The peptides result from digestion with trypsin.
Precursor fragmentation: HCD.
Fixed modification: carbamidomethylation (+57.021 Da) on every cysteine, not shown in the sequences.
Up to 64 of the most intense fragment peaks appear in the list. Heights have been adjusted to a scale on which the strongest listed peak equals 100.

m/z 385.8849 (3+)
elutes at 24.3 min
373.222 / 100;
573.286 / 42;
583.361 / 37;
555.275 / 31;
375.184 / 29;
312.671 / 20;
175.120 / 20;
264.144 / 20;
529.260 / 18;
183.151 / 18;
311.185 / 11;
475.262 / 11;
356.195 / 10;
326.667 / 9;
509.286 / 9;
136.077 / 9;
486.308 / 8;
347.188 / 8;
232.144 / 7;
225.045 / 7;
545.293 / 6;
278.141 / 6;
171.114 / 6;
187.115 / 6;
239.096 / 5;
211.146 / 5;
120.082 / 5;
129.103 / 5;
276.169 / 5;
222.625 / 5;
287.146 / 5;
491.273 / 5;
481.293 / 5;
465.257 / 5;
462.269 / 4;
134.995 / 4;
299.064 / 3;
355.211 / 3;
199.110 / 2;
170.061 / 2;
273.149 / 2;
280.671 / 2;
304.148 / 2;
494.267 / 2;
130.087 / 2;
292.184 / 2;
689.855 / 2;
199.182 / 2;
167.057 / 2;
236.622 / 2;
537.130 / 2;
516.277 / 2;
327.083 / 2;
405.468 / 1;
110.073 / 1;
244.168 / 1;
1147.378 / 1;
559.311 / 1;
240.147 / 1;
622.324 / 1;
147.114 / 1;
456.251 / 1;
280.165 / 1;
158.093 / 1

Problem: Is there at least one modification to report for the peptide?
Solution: Modified: yes (oxidation on M2).

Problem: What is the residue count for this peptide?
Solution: Peptide length = 10 residues.

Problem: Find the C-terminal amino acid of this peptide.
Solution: Arginine [R].

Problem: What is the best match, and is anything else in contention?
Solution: RM[Oxidation]APTPIPTR (very high)

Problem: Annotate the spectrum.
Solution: y1-NH3 (158.093); PT-CO internal (171.114); y1 (175.120); PI-CO internal (183.151); y3++ (187.115); PT internal (199.110); PI internal (211.146); b4++ (236.622); b2-CH4SO (240.147); y2 (276.169); b5-H2O++ (278.141); b5++ (287.146); y5++ (292.184); b2 (304.148); b3-CH4SO (311.185); b6-H2O++ (326.667); a3 (347.188); y3-H2O (355.211); y3-NH3 (356.195); y3 (373.222); b3 (375.184); y4 (486.308); b5-CH4SO (509.286); a5 (545.293); b5-H2O (555.275); b5 (573.286); y5 (583.361)

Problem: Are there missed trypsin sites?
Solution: Count: 1. Location: after R1.